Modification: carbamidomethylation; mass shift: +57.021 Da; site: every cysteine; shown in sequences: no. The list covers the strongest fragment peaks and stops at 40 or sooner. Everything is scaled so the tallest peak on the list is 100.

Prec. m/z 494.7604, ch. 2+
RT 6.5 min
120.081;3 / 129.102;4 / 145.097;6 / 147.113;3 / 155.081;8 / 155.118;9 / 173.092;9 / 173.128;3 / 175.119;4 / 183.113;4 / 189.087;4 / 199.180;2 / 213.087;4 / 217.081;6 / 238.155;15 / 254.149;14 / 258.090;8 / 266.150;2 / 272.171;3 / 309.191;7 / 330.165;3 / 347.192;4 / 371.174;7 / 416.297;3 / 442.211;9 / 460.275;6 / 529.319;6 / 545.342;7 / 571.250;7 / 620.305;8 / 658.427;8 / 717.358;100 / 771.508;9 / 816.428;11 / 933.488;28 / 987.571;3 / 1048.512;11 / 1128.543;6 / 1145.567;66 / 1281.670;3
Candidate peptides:
  ATVPCLAEK, probability 99%
Modified residues: only the fixed ones
Elemental formula: C42H73N11O14S
Monoisotopic mass: 987.5059 Da
Intensity explained: 49%
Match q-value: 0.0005
Measured neutral mass: 987.506 Da
Peak labels:
147.113	y1
347.192	y3
460.275	y4
620.305	y5
717.358	y6
816.428	y7
173.092	b2
129.102	y1-H2O
330.165	y3-NH3
155.081	b2-H2O
254.149	b3-H2O
145.097	a2
258.090	int. PC
371.174	int. PCL
442.211	int. PCLA
571.250	int. PCLAE

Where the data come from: Conditions of this sample: material: cells. Peptides were produced with trypsin as the protease. Recorded on Orbitrap Fusion Lumos.